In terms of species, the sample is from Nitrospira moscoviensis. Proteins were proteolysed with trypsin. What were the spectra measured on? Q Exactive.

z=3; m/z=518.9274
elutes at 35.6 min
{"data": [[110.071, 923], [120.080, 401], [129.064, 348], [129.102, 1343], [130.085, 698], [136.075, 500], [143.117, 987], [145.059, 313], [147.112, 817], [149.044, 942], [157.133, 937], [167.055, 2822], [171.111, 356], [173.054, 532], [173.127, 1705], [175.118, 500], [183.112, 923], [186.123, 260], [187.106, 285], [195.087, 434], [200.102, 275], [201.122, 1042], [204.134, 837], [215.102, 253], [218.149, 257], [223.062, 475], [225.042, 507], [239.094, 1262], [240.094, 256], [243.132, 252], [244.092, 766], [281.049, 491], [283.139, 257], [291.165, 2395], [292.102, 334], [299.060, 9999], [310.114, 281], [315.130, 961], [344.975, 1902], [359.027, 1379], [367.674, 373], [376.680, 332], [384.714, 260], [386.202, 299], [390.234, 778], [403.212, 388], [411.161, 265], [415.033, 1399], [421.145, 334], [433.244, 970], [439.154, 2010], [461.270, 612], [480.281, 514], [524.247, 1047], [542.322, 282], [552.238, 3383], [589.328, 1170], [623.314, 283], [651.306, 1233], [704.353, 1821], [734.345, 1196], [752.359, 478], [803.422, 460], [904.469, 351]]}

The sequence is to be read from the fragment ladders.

For the precursor at m/z 518.9274 in charge state 3+, the neutral mass is 1553.760 Da.

In the y series, reading runs from the C-terminus and begins at water plus a proton (19.018):
y1 147.112: +128.094 = K
y2 204.134: +57.022 = G
y3 291.165: +87.031 = S
y4 390.234: +99.069 = V
y5 461.270: +71.036 = A
y? 589.328: +128.058 = a gap (could be Q, or A + G, in either order)
y? 704.353: +115.025 = D
y? 803.422: +99.069 = V
y? 904.469: +101.047 = T
From: last y ion; to: whole peptide (MH+); difference: 650.30 = a gap, not read here

b series from the N-terminal end, starting value H+ (1.007):
b2 195.087: +194.080 = a gap (could be G + H, in either order)
b3 310.114: +115.027 = D
b4 439.154: +129.040 = E
b5 552.238: +113.084 = L/I
b6 651.306: +99.068 = V
b7 752.359: +101.053 = T

Sequence with mass gaps: {194.080}DELVTVD{128.058}AVSGK. L = Leu or Ile.

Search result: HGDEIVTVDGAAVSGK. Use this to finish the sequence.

HG accounts for the 194.080 gap (calc. 194.080).
GA accounts for the 128.058 gap (calc. 128.059).
Peptide mass: 1553.769 Da (calculated).

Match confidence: 0.99
Matched peaks:
ion	m/z
immonium H	110.071
y1-H2O	129.102
y1-NH3	130.085
y1	147.112
y2-H2O	186.123
y2-NH3	187.106
b2	195.087
internal-GAA	200.102
y2	204.134
internal-DGA	244.092
y3	291.165
b3-H2O	292.102
b3	310.114
internal-DGAA	315.130
b7-H2O 2+	367.674
b7 2+	376.680
y4	390.234
a4	411.161
b4-H2O	421.145
b4	439.154
y5	461.270
a5	524.247
b5	552.238
y7	589.328
a6	623.314
b6	651.306
y8	704.353
b7-H2O	734.345
b7	752.359
y9	803.422
y10	904.469